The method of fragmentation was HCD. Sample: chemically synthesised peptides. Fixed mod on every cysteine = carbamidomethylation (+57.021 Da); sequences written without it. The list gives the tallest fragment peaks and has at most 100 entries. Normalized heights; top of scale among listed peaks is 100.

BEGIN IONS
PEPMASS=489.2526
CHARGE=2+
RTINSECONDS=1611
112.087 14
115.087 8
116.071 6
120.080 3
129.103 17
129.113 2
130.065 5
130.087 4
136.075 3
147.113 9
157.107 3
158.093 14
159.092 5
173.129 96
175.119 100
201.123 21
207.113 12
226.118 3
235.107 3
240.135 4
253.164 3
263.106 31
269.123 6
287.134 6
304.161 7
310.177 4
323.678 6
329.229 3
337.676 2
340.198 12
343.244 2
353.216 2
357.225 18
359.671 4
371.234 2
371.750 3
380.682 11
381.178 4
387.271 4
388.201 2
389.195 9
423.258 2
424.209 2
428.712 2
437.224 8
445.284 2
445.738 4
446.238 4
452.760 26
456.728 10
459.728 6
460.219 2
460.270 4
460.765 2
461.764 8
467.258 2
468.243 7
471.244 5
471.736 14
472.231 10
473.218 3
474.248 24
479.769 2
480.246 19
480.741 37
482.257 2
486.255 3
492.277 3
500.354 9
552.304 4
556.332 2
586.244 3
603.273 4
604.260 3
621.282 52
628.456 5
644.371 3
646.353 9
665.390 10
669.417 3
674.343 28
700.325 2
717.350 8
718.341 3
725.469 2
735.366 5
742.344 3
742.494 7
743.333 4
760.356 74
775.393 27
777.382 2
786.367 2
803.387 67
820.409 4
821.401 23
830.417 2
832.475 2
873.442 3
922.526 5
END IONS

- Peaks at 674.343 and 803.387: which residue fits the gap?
  Difference 129.044, in line with glutamate (E) (residue mass 129.043).

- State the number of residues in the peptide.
  A total of 7 residues.

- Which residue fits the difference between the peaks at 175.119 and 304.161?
  Subtraction gives 129.042, which matches the residue mass of glutamate (E) (129.043).

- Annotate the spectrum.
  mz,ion
175.119,y1+ +R
304.161,y2+ +E
621.282,y4+ +MW
777.382,y5+ +R
389.195,y5++
445.738,y6++ +I
201.123,b2+ +SI
357.225,b3+ +R
674.343,b5+ +MW
337.676,b5++
803.387,b6+ +E
157.107,y1-H2O+
158.093,y1-NH3+
287.134,y2-NH3+
472.231,y3-H2O+
473.218,y3-NH3+
603.273,y4-H2O+
604.260,y4-NH3+
760.356,y5-NH3+
380.682,y5-NH3++
873.442,y6-NH3+
437.224,y6-NH3++
340.198,b3-NH3+
786.367,b6-NH3+
173.129,a2+
329.229,a3+
646.353,a5+
775.393,a6+
480.246,prec-H2O++
480.741,prec-NH3++
112.087,imm(R-NH3)
129.113,imm(R)
159.092,imm(W)
446.238,y6++ isotope

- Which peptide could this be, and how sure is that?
  SIRMWER
Chance of being right: 95%

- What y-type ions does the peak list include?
  y1, y2, y4, y5 and y6.

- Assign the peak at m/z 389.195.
  That's y5++ at m/z 389.195, in other words the last 5 residues (RMWER), charge 2+.

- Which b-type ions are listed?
  b2, b3, b5 and b6.

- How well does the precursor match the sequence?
  The mass error is -0.6 ppm, as the calculated m/z is 489.2529.